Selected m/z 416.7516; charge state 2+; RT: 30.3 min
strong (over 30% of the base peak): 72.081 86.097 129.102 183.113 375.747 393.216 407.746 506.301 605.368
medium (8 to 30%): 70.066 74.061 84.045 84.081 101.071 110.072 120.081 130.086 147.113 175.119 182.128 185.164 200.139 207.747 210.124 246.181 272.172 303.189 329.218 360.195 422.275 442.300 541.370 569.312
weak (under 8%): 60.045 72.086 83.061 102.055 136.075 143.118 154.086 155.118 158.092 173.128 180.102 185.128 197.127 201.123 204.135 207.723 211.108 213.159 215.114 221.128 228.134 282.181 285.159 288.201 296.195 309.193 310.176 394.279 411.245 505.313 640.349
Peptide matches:
- QVVIM[Oxidation]VK, probability 99%
Precursor error: -0.2 ppm; Matched intensity: 69%; Bonds covered: 5 of 6; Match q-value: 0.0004; Species: Amycolatopsis mediterranei; Stretches of unproven order: Q1-V2
Annotation:
| m/z | ion |
|---|---|
| 147.113 | y1 |
| 246.181 | y2 |
| 393.216 | y3 |
| 506.301 | y4 |
| 605.368 | y5 |
| 303.189 | y5++ |
| 228.134 | b2 |
| 129.102 | y1-H2O |
| 130.086 | y1-NH3 |
| 329.218 | y3-CH4SO |
| 442.300 | y4-CH4SO |
| 541.370 | y5-CH4SO |
| 210.124 | b2-H2O |
| 211.108 | b2-NH3 |
| 309.193 | b3-H2O |
| 310.176 | b3-NH3 |
| 422.275 | b4-H2O |
| 569.312 | b5-H2O |
| 101.071 | a1 |
| 200.139 | a2 |
| 407.746 | precursor-H2O++ |
| 185.164 | VI-CO internal |
| 213.159 | VI internal |
| 360.195 | VIM[Oxidation] internal |
| 72.081 | imm(V) |
| 84.045 | imm(Q-NH3) |
| 84.081 | imm(K-NH3) |
| 86.097 | imm(L/I) |

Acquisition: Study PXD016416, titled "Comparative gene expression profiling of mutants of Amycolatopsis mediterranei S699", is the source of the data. Sampled organism(s): Amycolatopsis mediterranei S699. Recorded for this sample: material: cells. Digestion: trypsin. MS instrument: Q Exactive.